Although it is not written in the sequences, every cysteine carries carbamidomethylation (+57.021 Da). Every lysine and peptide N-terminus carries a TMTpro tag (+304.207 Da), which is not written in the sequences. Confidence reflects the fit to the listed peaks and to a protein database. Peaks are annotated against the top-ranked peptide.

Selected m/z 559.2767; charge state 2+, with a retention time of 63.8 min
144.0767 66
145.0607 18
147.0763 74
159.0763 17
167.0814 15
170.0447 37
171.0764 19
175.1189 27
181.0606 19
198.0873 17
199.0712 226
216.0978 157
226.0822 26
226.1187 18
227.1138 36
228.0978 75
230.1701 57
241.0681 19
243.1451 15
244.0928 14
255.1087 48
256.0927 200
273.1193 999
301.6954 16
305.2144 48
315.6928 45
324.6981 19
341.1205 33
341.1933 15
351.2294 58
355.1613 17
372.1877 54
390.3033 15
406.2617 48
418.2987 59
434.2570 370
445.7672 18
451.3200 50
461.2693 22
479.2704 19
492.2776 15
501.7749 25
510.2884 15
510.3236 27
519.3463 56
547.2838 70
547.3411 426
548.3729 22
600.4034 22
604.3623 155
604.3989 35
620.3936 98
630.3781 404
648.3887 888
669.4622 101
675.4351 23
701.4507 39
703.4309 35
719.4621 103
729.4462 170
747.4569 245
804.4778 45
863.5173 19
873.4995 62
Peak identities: 147.08 -> y1 | 434.26 -> b1 | 547.34 -> b2 | 648.39 -> b3 | 747.46 -> b4 | 804.48 -> b5 | 216.10 -> y2-H3PO4 | 273.12 -> y3-H3PO4 | 372.19 -> y4-H3PO4 | 630.38 -> b3-H2O | 729.45 -> b4-H2O | 873.50 -> b6-H3PO4 | 406.26 -> a1 | 519.35 -> a2 | 620.39 -> a3 | 719.46 -> a4 | 510.29 -> precursor-H3PO4 2+ | 305.21 -> whole tag
ID: ELTVGS[Phospho]Q
Confidence: firm, 99%
Could also be: none found
Chemical formula: C38[13C]7H78N9[15N]2O19P
Monoisotopic mass: 1116.5389 Da
Bonds covered: 6 of 6
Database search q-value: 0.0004
Order not fixed by the main ion series: none

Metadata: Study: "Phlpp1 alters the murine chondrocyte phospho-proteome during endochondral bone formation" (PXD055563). Species of origin: Mus musculus. The sample: material: chondrocytes; extract: phosphopeptide enriched (Fe-NTA); fraction: 10. Peptides were produced with trypsin as the protease. Mass spectrometer: Orbitrap Fusion Lumos.